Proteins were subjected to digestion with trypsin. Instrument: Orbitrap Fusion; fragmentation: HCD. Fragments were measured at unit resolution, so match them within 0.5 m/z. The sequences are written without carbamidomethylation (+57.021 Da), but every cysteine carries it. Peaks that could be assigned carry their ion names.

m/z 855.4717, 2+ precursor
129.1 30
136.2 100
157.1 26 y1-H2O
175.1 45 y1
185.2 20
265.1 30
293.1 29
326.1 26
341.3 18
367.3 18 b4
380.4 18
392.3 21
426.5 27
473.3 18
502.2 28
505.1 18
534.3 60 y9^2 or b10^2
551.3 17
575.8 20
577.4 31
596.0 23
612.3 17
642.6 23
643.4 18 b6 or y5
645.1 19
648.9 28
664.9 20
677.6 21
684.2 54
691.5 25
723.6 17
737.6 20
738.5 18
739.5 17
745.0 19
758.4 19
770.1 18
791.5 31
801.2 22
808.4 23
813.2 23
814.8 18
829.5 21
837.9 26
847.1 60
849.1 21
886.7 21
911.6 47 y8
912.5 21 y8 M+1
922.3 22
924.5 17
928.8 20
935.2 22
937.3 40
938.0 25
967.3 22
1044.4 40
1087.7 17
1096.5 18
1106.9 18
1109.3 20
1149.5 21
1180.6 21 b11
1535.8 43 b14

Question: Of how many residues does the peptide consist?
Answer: Number of residues: 15.

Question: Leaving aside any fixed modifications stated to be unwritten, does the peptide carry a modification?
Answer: Yes, this peptide has cyclisation to pyroglutamate on the N-terminus.

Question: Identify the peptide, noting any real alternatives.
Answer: (pyro)-QLAAFERPNGLLIER
Confidence: 98%

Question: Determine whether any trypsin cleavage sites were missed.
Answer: No site was missed.

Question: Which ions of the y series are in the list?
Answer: y1 and y8.

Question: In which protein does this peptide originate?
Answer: Gamma-glutamyl phosphate reductase (proA, A9W6Q2), residues 111 to 125.

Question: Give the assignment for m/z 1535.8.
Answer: The identity of the m/z 1535.8 peak is b14: the first 14 residues (QLAAFERPNGLLIE), charge 1+.